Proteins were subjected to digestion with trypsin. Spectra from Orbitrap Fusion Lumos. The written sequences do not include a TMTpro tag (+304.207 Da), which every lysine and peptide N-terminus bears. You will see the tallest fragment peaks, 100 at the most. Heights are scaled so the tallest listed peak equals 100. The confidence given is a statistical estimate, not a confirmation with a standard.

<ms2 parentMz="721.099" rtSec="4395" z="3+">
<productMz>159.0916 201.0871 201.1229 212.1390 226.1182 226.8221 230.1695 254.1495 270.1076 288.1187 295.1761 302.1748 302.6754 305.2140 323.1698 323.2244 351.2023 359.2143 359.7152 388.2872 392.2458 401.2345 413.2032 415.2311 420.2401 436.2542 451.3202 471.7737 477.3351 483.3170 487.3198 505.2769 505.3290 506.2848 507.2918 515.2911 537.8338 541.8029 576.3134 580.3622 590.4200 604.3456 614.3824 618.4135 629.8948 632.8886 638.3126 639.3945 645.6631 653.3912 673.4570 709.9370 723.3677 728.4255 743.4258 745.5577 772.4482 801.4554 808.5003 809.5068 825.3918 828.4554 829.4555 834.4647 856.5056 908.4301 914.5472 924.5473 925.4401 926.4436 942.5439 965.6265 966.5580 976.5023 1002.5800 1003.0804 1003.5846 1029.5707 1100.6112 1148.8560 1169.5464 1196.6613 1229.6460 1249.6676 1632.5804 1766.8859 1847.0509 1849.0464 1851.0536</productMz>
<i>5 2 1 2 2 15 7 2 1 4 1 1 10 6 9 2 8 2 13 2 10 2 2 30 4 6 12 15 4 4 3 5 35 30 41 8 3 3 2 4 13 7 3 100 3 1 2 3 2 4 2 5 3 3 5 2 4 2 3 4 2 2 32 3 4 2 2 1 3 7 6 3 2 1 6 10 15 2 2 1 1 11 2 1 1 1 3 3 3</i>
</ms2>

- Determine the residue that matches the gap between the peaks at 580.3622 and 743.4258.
  The gap amounts to 163.0636; the matching residue is tyrosine (Y) at residue mass 163.0633.

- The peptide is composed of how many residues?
  The peptide is 10 residues long.

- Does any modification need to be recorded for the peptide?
  Modifications to report: none.

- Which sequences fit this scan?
  DLKPGWLYEK [0.99]

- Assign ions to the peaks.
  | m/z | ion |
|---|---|
| 159.0916 | imm. W |
| 305.2140 | cleaved tag |
| 392.2458 | a1+ |
| 420.2401 | b1+ |
| 451.3202 | y1+ |
| 483.3170 | b3++ |
| 505.3290 | a2+ |
| 580.3622 | y2+ |
| 653.3912 | b6++ |
| 709.9370 | b7++ |
| 743.4258 | y3+ |
| 856.5056 | y4+ |
| 965.6265 | b3+ |
| 1196.6613 | y7+ |

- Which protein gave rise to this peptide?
  Uncharacterized protein (Bd1600, Q6MMM6), residues 157 to 166.

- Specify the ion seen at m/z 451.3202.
  The ion y1+ gives the peak at m/z 451.3202; it corresponds to the last residue (K), charge 1+.

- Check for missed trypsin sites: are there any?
  There are none.

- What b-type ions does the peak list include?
  b1, b3, b6 and b7.